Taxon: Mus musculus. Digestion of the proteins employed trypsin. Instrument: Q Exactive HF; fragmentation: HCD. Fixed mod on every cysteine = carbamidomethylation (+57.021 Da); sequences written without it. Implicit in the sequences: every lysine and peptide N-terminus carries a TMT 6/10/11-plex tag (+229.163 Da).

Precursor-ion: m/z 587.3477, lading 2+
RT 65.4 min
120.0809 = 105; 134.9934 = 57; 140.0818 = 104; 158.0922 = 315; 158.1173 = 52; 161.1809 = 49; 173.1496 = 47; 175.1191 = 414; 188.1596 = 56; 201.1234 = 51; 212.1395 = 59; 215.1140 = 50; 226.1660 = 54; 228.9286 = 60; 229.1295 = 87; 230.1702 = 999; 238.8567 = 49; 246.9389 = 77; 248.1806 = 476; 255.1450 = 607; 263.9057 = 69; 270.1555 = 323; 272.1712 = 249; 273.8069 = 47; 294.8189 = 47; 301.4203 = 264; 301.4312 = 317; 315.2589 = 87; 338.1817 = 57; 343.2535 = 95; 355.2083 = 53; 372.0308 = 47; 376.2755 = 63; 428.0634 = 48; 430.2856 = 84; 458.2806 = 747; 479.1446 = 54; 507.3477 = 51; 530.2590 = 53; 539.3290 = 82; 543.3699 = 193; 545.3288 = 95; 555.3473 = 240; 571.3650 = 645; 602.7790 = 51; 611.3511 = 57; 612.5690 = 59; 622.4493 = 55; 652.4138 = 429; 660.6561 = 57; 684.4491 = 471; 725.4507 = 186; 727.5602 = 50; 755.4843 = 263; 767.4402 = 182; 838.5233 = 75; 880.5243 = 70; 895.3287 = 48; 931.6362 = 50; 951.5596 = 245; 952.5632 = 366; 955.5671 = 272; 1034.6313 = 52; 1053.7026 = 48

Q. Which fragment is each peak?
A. y1 (175.12); y2 (272.17); b1 (343.25); b2 (458.28); b3 (571.37); b4 (684.45); b5 (755.48); y1-NH3 (158.09); y2-NH3 (255.15); y3-CH4SO (355.21); y5-CH4SO (539.33); y6-CH4SO (652.41); y7-CH4SO (767.44); b6-CH4SO (838.52); a1 (315.26); a2 (430.29); a3 (543.37); precursor-CH4SO++ (555.35); whole tag (230.17)

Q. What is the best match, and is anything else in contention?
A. LDILAM[Oxidation]PR [very strong]

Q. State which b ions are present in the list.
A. b1, b2, b3, b4 and b5.

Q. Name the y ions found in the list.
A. y1 and y2.

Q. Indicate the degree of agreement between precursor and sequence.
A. The calculated m/z is 587.3468, so the error is +1.6 ppm.